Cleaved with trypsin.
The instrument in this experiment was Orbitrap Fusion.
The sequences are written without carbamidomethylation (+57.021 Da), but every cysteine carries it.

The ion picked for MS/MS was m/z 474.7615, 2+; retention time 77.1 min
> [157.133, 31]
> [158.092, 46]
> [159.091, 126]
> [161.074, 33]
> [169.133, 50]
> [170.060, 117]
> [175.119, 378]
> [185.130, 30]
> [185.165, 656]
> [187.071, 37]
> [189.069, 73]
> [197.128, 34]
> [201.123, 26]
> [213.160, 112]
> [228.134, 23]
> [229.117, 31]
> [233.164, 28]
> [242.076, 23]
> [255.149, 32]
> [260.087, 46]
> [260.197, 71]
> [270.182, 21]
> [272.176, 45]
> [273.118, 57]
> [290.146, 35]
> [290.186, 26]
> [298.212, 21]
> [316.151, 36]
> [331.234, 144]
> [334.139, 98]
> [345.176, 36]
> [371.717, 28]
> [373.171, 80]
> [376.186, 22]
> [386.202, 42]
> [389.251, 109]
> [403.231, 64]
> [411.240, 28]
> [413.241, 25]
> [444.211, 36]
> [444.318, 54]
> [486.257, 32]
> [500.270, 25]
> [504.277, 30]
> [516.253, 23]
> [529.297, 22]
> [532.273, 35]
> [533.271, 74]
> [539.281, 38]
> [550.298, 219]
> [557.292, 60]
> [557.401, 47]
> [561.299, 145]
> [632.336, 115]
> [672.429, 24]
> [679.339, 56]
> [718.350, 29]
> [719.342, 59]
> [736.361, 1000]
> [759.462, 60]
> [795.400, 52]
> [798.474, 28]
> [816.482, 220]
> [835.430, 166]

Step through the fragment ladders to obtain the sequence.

Precursor: m/z 474.7615; charge: 2+; neutral mass: 947.508 Da.

y ladder, starting at 19.018 for water plus a proton, read from the C-terminus:
y1 175.119: +156.101 = R
y2 290.146: +115.027 = D
y3 403.231: +113.085 = L/I
y4 550.298: +147.067 = F
y5 679.339: +129.041 = E
y6 736.361: +57.022 = G
y7 835.430: +99.069 = V
From the end of the y ladder to the whole peptide (MH+): 113.09 = L/I

Reading the b ions from the N-terminus, with a proton (1.007) as the start:
b2 213.160: +212.153 = a gap that fits L/I + V (order open)
b3 270.182: +57.022 = G

Peptide: LVGEFLDR | calculated mass: 947.508 Da. The mass differences alone cannot distinguish L from I.

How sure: near certain
What each peak is: y1 = 175.119 | y2 = 290.146 | y3 = 403.231 | y4 = 550.298 | y5 = 679.339 | y6 = 736.361 | y7 = 835.430 | b2 = 213.160 | b3 = 270.182 | y1-NH3 = 158.092 | y2-NH3 = 273.118 | y3-NH3 = 386.202 | y4-NH3 = 533.271 | y6-H2O = 718.350 | y6-NH3 = 719.342 | a2 = 185.165 | int(GE) = 187.071 | int(LD-CO) = 201.123 | int(LD) = 229.117 | int(GEF) = 334.139 | int(FLD) = 376.186
Likely interfering peptide: WLKPVYAGDTLR, charge 3, m/z 473.60; its peaks: y3 = 389.251 | y4 = 504.277 | y5 = 561.299 | y6 = 632.336 | y7 = 795.400